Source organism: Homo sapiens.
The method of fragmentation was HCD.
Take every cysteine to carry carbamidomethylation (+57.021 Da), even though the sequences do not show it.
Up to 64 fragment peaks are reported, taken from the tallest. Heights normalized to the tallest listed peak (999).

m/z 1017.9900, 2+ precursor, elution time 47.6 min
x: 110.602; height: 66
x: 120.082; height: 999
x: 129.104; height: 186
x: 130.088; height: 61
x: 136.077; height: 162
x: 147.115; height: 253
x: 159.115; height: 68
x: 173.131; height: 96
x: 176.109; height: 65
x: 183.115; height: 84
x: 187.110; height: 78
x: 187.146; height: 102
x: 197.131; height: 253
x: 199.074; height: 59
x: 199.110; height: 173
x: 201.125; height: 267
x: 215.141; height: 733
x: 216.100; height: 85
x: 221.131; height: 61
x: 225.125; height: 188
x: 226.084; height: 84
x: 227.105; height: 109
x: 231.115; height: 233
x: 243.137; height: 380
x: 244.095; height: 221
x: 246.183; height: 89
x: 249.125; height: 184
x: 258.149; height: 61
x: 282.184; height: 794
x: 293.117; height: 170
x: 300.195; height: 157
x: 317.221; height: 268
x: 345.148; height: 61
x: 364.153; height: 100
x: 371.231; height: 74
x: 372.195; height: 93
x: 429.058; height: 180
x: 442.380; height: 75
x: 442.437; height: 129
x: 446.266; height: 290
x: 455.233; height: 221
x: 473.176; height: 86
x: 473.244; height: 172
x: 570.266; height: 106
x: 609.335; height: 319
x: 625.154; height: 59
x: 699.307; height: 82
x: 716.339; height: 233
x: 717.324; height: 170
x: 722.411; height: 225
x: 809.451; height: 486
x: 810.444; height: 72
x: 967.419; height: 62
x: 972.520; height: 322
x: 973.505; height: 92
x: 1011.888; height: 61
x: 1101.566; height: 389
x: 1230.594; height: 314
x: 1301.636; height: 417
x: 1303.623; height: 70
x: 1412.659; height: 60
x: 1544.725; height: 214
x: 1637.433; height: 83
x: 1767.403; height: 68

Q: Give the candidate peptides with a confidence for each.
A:
- ELFTNEAEEYSLYEAVK (0.99)

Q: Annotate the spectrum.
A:
Imm-F	120.082
a2	215.141
y7	809.451
y11	1301.636
y9	1101.566
b2	243.137
y8	972.520
y5	609.335
y10	1230.594
y4	446.266
y3	317.221
int(SL)	201.125
y1	147.115
int(FT-H2O)	231.115
b6-H2O	716.339
y6	722.411
int(NE)	244.095
y13	1544.725
b2-H2O	225.125
y1-H2O	129.104
int(FT)	249.125
b4-H2O	473.244
int(EY)	293.117
b6-NH3	717.324
Imm-Y	136.077
y3-NH3	300.195
int(YEA)	364.153
int(SL-CO)	173.131
b3-H2O	372.195
y2	246.183
int(TN)	216.100
int(NE-H2O)	226.084
int(SL-H2O)	183.115
int(FT-CO)	221.131
y1-NH3	130.088
y12-H2O	1412.659